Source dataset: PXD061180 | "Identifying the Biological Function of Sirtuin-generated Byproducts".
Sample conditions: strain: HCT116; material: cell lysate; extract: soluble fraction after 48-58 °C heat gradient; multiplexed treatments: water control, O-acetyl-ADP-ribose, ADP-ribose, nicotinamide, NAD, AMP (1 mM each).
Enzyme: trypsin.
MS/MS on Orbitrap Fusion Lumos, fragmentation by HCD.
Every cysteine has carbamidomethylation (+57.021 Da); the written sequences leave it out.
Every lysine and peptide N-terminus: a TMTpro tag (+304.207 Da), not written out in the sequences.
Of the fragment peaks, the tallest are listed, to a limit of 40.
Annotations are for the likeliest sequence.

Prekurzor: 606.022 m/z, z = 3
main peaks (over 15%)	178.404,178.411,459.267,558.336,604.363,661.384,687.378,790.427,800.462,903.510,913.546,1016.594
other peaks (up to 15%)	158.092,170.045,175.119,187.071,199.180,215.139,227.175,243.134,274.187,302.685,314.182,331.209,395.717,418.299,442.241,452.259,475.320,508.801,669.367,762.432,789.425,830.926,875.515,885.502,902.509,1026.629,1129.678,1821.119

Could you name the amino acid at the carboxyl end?
Residue: arginine (R).

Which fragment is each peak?
175.12 y1+, 274.19 y2+, 331.21 y3+, 459.27 y4+, 558.34 y5+, 687.38 y6+, 800.46 y7+, 913.55 y8+, 1026.63 y9+, 418.30 b1+, 475.32 b2+, 604.36 b3+, 661.38 b4+, 790.43 b5+, 903.51 b6+, 1016.59 b7+, 1129.68 b8+, 158.09 y1-NH3+, 314.18 y3-NH3+, 442.24 y4-NH3+, 669.37 y6-H2O+, 885.50 b6-H2O+, 762.43 a5+, 875.52 a6+, 187.07 int(GE), 199.18 int(LL-CO), 215.14 int(EL-CO), 227.18 int(LL), 243.13 int(EL)

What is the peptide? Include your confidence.
- LGEGELLLEVQGVR | 99%